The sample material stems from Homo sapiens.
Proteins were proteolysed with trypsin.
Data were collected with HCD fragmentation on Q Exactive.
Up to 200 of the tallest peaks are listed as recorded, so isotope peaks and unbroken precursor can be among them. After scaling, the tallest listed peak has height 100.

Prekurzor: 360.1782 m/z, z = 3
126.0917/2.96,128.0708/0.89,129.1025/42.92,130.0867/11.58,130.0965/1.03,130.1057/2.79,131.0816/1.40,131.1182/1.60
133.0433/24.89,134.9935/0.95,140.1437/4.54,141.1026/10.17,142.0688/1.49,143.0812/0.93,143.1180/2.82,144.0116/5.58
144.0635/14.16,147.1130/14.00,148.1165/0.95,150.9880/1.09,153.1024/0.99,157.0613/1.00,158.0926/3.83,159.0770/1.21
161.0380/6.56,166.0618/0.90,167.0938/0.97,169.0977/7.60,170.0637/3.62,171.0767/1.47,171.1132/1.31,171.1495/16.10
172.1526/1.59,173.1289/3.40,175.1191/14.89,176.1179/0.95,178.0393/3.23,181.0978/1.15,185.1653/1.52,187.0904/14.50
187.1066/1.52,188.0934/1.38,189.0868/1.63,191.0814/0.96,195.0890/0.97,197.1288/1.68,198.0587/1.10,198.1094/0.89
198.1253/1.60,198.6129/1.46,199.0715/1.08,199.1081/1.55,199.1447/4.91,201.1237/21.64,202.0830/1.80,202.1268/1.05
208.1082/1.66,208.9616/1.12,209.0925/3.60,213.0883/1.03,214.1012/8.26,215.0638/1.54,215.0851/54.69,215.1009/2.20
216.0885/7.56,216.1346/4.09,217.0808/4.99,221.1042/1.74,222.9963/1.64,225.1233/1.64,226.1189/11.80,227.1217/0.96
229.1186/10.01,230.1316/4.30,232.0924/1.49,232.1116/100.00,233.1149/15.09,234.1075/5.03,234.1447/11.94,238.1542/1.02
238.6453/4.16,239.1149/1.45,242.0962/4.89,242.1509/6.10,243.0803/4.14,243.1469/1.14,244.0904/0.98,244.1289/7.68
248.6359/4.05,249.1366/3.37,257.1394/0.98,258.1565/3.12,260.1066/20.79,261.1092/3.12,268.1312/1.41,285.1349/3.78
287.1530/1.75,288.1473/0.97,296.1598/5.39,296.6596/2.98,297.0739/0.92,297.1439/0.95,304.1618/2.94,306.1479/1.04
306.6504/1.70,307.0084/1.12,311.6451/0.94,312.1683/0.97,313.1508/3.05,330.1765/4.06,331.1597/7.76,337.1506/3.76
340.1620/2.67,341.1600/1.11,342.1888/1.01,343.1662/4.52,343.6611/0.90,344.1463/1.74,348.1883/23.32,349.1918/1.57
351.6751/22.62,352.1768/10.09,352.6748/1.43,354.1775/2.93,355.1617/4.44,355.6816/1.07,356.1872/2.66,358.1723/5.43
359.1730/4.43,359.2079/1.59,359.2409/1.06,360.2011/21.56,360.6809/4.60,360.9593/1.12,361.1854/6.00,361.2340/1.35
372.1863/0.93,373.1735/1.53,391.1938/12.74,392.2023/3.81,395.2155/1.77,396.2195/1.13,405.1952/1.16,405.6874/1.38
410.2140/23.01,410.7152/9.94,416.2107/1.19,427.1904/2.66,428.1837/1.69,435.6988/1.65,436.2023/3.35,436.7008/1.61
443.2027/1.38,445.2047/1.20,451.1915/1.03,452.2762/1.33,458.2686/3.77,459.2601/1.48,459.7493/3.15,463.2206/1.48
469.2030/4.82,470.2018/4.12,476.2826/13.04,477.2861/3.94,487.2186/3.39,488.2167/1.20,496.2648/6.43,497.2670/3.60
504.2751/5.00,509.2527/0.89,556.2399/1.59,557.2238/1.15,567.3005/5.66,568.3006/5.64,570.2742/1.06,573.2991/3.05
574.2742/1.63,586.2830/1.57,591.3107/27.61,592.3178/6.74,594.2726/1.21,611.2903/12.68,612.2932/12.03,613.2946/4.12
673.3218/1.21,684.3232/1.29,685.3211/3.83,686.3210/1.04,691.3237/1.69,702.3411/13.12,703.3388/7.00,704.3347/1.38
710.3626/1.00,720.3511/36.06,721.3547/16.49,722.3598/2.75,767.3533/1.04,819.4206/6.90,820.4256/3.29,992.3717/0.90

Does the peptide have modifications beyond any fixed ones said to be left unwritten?
Yes, this peptide carries carbamidomethylation on C1.

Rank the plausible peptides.
C[Carbamidomethyl]VVEDKNSK
Match confidence: secure

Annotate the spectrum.
147.11 (y1 +K), 234.14 (y2 +S), 348.19 (y3 +N), 476.28 (y4 +K), 238.65 (y4 2+), 591.31 (y5 +D), 296.16 (y5 2+), 720.35 (y6 +E), 819.42 (y7 +V), 410.21 (y7 2+), 459.75 (y8 2+ +V), 260.11 (b2 +C[Carbamidomethyl]V), 129.10 (y1-H2O), 130.09 (y1-NH3), 216.13 (y2-H2O), 330.18 (y3-H2O), 331.16 (y3-NH3), 458.27 (y4-H2O), 459.26 (y4-NH3), 230.13 (y4-NH3 2+), 573.30 (y5-H2O), 287.15 (y5-H2O 2+), 702.34 (y6-H2O), 351.68 (y6-H2O 2+), 242.10 (b2-H2O), 133.04 (a1), 232.11 (a2), 354.18 (parent-H2O 3+), 171.15 (int(VV-CO)), 199.14 (int(VV)), 201.12 (int(VE-CO)), 202.08 (int(NS)), 229.12 (int(VE)), 243.15 (int(KN)), 244.13 (int(DK)), 344.15 (int(VED)), 355.16 (int(EDK-H2O)), 358.17 (int(DKN)), 373.17 (int(EDK)), 445.20 (int(DKNS)), 487.22 (int(EDKN)), 130.11 (y1-H2O M+1), 148.12 (y1 M+1), 172.15 (int(VV-CO) M+1), 202.13 (int(VE-CO) M+1), 233.11 (a2 M+1), 261.11 (b2 M+1), 296.66 (y5 2+ M+1), 349.19 (y3 M+1), 352.18 (y6-H2O 2+ M+1), 352.67 (y6-H2O 2+ M+2), 410.72 (y7 2+ M+1), 477.29 (y4 M+1), 592.32 (y5 M+1), 703.34 (y6-H2O M+1), 721.35 (y6 M+1), 722.36 (y6 M+2), 820.43 (y7 M+1)